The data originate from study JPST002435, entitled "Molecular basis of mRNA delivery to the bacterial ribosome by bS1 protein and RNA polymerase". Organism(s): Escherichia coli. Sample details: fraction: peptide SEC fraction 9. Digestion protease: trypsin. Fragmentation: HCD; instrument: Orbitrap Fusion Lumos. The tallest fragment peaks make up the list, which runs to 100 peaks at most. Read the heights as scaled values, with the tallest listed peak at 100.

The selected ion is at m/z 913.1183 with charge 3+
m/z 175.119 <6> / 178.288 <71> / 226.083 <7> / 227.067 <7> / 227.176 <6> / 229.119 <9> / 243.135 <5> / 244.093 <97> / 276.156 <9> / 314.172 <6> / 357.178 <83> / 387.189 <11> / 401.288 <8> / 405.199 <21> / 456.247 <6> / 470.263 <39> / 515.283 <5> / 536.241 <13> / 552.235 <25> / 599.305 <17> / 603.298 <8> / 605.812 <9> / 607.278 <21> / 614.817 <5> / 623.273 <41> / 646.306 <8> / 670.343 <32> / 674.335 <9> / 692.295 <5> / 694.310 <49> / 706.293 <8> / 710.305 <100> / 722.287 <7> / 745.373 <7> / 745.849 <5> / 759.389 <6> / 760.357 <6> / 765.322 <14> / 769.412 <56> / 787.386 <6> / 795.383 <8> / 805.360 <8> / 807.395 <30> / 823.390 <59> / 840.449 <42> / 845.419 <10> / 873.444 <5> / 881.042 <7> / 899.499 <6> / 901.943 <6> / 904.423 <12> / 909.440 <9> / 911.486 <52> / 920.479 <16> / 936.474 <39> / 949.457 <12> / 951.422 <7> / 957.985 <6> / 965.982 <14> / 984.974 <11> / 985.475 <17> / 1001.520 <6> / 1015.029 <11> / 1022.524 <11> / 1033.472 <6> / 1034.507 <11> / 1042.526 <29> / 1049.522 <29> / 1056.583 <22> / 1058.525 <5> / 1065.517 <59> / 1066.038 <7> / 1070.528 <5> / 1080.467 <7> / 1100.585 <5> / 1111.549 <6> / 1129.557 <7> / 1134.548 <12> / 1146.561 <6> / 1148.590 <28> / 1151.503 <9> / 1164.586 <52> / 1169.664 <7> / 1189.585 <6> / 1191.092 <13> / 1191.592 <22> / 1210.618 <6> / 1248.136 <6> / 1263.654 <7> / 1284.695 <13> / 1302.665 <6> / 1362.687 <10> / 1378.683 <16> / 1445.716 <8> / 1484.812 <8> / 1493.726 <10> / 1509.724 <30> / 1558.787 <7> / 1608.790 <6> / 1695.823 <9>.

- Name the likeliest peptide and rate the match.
  DQIIEAVAAMSVMDVVELISAM(ox)EEK (near certain)

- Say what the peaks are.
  {"226.083": "b2-H2O", "227.067": "b2-NH3", "227.176": "II internal", "229.119": "VE internal", "243.135": "IE internal", "244.093": "b2", "276.156": "y2", "314.172": "IEA internal", "357.178": "b3", "387.189": "y3-H2O", "405.199": "y3", "470.263": "b4", "552.235": "y4", "599.305": "b5", "623.273": "y5", "646.306": "y6-CH4SO", "670.343": "b6", "692.295": "y6-H2O", "710.305": "y6", "759.389": "y7-CH4SO", "769.412": "b7", "823.390": "y7", "840.449": "b8", "911.486": "b9", "936.474": "y8", "949.457": "y17++", "984.974": "y18++", "985.475": "y18++ isotope", "1001.520": "y9-CH4SO", "1034.507": "y19++", "1042.526": "b10", "1065.517": "y9", "1100.585": "y10-CH4SO", "1111.549": "b11-H2O", "1129.557": "b11", "1134.548": "y21++", "1164.586": "y10", "1191.092": "y22++", "1191.592": "y22++ isotope", "1210.618": "b12-H2O", "1263.654": "y11", "1302.665": "y24-H2O++", "1378.683": "y12", "1445.716": "y13-CH4SO", "1509.724": "y13", "1608.790": "y14", "1695.823": "y15"}

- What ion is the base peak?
  m/z 710.305, ion y6, the last 6 residues (SAMEEK), charge 1+.

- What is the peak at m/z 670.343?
  m/z 670.343 is labelled b6, which refers to the first 6 residues (DQIIEA), charge 1+.

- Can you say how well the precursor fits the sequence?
  The theoretical m/z is 913.1163, which gives an error of +2.2 ppm.